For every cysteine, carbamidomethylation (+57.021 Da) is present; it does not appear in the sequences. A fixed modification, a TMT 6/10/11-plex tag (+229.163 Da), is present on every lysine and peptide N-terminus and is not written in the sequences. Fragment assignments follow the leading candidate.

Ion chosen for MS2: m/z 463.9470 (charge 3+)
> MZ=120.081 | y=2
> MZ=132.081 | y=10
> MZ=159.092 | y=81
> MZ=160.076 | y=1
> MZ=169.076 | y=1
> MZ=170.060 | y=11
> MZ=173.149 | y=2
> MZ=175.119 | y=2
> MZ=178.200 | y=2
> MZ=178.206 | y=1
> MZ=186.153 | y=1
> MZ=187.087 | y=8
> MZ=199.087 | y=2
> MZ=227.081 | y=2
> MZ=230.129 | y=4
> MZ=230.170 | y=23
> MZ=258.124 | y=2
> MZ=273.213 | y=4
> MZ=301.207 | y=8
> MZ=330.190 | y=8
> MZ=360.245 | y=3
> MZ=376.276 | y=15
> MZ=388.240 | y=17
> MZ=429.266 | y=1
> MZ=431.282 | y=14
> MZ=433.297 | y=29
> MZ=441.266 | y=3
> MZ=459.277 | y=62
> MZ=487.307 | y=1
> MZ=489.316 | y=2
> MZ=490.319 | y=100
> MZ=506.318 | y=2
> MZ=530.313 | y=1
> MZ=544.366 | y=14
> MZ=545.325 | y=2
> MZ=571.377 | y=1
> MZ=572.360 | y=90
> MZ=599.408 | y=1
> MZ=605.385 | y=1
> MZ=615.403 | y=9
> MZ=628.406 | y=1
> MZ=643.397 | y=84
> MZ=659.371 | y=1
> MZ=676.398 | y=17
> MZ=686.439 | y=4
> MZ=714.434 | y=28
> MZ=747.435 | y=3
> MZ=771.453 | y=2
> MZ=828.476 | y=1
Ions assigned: 159.09 = W immonium, 230.13 = internal AW-CO, 230.17 = tag ion, 258.12 = internal AW, 273.21 = a1, 301.21 = b1, 330.19 = y4-NH3++, 360.25 = a2, 376.28 = y1, 388.24 = b2, 431.28 = a3, 433.30 = y2, 441.27 = b3-H2O, 459.28 = b3, 490.32 = y3, 544.37 = a4, 572.36 = b4, 615.40 = a5, 643.40 = b5, 659.37 = y4-NH3, 676.40 = y4, 686.44 = a6, 714.43 = b6, 747.44 = y5
Sequence: ASALAAWGGK
Match confidence: 0.99
Modifications: only the fixed ones
Molecular formula: C58[13C]8H106N14[15N]2O16
Monoisotopic mass: 1388.8182 Da
Precursor error: +0.7 ppm
Explained intensity: 91%
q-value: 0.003
Organism: Mus musculus
Precursor neutral mass: 1388.819 Da
Order taken from the database: none

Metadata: The sample was taken from Mus musculus. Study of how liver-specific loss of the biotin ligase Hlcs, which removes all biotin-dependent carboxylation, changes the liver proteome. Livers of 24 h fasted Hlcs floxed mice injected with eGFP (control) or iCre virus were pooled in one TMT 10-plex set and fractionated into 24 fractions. The sample: run type: fraction series; material: liver; genotype: Hlcs floxed; time: 24 h fasted; tmt mix: eGFP-injected control and iCre-injected Hlcs liver knockout; fraction: 12. The protein sample was treated with trypsin for digestion. Recorded with HCD fragmentation (instrument: Orbitrap Fusion Lumos).